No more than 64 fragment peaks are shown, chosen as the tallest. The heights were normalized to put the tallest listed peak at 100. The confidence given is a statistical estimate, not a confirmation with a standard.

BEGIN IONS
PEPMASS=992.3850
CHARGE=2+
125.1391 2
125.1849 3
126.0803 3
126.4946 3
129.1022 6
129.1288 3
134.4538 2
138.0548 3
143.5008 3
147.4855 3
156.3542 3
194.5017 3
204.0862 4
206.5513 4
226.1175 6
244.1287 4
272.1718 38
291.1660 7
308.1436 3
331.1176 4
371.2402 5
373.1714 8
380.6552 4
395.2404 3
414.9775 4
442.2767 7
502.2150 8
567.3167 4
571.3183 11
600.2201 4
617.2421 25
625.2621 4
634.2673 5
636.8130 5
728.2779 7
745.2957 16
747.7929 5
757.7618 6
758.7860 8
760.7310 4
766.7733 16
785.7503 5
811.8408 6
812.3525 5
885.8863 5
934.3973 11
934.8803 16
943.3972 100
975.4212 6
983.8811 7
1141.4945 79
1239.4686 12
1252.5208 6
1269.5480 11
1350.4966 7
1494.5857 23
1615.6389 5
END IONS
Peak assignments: 943.40 [precursor-H3PO4 2+] | 1141.49 [y10-H3PO4] | 272.17 [y2] | 617.24 [b5] | 934.88 [y15 2+] | 745.30 [b6] | 1239.47 [y10] | 1269.55 [y11-H3PO4] | 571.32 [y5] | 502.22 [b4] | 373.17 [b3] | 728.28 [b6-NH3] | 442.28 [y4] | 1350.50 [y11-NH3] | 983.88 [precursor-NH3 2+] | 226.12 [b2-H2O] | 975.42 [y8] | 371.24 [y3] | 885.89 [y15-H3PO4 2+] | 600.22 [b5-NH3] | 244.13 [b2]
Top candidate: DKEEDQPS[+79.9663]C[+57.0215]EDEAVPR
P(correct): 99%
Not ruled out: -
Modified residues: phosphorylation on S8 and carbamidomethylation on C9; Chemical formula: C75H119N22O37PS; Precursor mass error: -0.5 ppm; Matched intensity: 67%; Observed mass: 1982.755 Da; Order not fixed by the main ion series: P7-S8, C9-D11, P15-R16

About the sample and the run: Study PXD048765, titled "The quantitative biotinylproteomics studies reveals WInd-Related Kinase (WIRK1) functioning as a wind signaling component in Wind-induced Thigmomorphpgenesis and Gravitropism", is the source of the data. Sample origin: Arabidopsis thaliana. Conditions of this sample: material: aerial parts; treatment: wind 4 m/s for 5 min; genotype: MKK1-TurboID transgenic. The measurements were made on Orbitrap Fusion Lumos.